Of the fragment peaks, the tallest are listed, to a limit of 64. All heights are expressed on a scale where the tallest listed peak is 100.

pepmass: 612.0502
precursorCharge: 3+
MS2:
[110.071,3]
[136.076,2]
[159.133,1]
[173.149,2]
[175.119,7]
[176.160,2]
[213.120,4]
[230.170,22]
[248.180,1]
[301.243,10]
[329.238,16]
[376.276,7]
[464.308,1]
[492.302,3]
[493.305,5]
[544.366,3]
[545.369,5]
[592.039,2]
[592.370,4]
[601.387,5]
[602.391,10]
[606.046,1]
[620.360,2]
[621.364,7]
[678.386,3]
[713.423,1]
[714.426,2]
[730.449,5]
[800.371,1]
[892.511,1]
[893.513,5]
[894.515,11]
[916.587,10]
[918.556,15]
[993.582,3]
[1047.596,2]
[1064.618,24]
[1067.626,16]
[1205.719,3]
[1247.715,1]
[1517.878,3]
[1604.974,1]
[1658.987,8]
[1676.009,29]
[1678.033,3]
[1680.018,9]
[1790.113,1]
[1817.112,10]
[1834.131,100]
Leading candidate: [TMT6plex]-K[TMT6plex]TLDSVAK[TMT6plex]ER (prob. 90%)
Molecular formula: C72[13C]12H147N18[15N]3O23
Calculated mass: 1833.1292 Da
Explained intensity: 41%
Cleavages seen: 3 of 9
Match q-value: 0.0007
From protein: Prelamin-A/C (LMNA, P02545)
Location: 90-99
Precursor neutral mass: 1833.129 Da
Residues whose order the peaks leave open: T2-D4, S5-E9
Assigned peaks:
- parent, 1834.131
- whole tag, 230.170
- y6, 918.556
- b4, 916.587
- y1, 175.119
- b5-H2O++, 493.305
- parent-H2O+++, 606.046
- y9, 1247.715

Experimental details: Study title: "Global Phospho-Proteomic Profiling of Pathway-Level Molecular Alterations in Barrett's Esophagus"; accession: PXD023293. The sample was obtained from Homo sapiens. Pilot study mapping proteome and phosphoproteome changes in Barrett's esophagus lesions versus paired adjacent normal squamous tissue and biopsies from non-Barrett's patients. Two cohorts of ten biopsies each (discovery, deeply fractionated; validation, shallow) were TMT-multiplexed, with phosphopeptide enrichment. Sample conditions: material: esophageal biopsy; multiplexed: Barrett's esophagus, paired adjacent normal and non-Barrett's control biopsies. The digest was prepared with trypsin. Source instrument: Q Exactive HF-X. Note that fragments of known charge are reported as if singly charged.